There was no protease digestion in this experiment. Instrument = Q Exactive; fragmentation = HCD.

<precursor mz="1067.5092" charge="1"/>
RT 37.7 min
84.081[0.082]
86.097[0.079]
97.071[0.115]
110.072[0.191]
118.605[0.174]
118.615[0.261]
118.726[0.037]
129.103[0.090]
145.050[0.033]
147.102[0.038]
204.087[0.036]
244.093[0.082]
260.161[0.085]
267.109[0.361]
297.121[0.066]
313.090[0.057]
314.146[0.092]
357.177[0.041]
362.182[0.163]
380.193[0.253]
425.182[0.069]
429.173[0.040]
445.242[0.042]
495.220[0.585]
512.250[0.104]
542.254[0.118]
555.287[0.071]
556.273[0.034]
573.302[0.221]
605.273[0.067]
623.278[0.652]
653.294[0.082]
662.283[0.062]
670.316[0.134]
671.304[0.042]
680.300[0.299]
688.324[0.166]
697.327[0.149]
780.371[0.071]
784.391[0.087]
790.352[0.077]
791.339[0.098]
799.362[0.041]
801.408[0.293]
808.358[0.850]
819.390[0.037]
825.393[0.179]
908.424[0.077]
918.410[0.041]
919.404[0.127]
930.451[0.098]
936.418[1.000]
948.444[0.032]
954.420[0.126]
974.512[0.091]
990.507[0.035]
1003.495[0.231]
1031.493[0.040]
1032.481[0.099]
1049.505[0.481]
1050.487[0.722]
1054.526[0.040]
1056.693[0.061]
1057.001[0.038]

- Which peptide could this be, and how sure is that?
  HELDQGQQL, 0.99

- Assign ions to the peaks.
  86.097	immonium L/I
110.072	immonium H
244.093	internal DQ
260.161	y2
267.109	b2
314.146	internal QGQ
357.177	internal LDQ
380.193	b3
429.173	internal DQGQ
445.242	y4
495.220	b4
556.273	y5-NH3
573.302	y5
605.273	b5-H2O
623.278	b5
662.283	b6-H2O
670.316	y6-H2O
671.304	y6-NH3
680.300	b6
688.324	y6
784.391	y7-NH3
790.352	b7-H2O
791.339	b7-NH3
801.408	y7
808.358	b7
908.424	a8
918.410	b8-H2O
930.451	y8
936.418	b8
1049.505	precursor-H2O
1050.487	precursor-NH3

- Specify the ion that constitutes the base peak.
  m/z 936.418 is due to b8, that is, the first 8 residues (HELDQGQQ), charge 1+.

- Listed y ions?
  y2, y4, y5, y6, y7 and y8.

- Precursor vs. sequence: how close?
  The theoretical value, m/z 1067.5116, yields a relative error of -2.3 ppm.